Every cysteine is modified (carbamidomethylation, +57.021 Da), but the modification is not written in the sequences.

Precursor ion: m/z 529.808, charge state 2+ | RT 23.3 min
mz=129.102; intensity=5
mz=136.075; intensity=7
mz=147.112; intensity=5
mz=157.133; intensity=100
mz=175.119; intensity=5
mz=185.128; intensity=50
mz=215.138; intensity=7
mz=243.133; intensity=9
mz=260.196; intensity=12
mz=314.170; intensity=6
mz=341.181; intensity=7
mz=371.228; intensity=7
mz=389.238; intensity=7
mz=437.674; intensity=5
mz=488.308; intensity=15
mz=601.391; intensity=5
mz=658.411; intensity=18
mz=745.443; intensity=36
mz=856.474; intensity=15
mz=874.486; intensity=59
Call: ALESGIVELK
P(correct): 0.99
Modified residues: none | Elemental formula: C47H83N11O16 | Calculated monoisotopic mass: 1057.6019 Da | Cleavages seen: 8 of 9 | Order taken from the database: A1-L2
Ions assigned:
ion	m/z
y_1 +K	147.112
y_2 +L	260.196
y_3 +E	389.238
y_4 +V	488.308
y_5 +I	601.391
y_6 +G	658.411
y_7 +S	745.443
y_8 +E	874.486
b_2 +AL	185.128
b_3 +E	314.170
y_1-H2O	129.102
y_3-H2O	371.228
y_8-H2O	856.474
a_2	157.133
internal LE-CO	215.138
internal LE	243.133

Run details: The protein sample was treated with trypsin for digestion. The measurements were made on Orbitrap Astral.